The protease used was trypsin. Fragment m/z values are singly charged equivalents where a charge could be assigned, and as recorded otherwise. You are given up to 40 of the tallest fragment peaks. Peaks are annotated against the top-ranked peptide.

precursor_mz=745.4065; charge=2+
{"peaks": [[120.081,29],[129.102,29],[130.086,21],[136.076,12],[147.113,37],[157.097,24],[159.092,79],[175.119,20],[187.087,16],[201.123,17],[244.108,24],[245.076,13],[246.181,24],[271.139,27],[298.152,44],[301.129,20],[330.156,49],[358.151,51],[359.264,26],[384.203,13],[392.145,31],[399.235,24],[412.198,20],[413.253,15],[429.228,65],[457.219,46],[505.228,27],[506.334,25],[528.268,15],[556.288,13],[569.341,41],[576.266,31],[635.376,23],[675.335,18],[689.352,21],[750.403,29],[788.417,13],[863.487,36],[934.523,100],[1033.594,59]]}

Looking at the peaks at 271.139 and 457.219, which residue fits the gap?
Observed 186.080, residue mass 186.079, matched to tryptophan (W).

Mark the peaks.
y1 at 147.113 | y2 at 246.181 | y3 at 359.264 | y4 at 506.334 | y5 at 635.376 | y6 at 750.403 | y7 at 863.487 | y8 at 934.523 | y9 at 1033.594 | b2 at 157.097 | b4 at 271.139 | b5 at 457.219 | b6 at 556.288 | y1-17 at 130.086 | a2 at 129.102 | int. GW at 244.108 | int. DE at 245.076 | int. GGW at 301.129 | int. GGGW at 358.151 | int. DEF at 392.145 | int. LDEF at 505.228 | immonium F at 120.081 | immonium W at 159.092

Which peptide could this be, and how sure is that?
{"VGGGWVALDEFLVK": "99%"}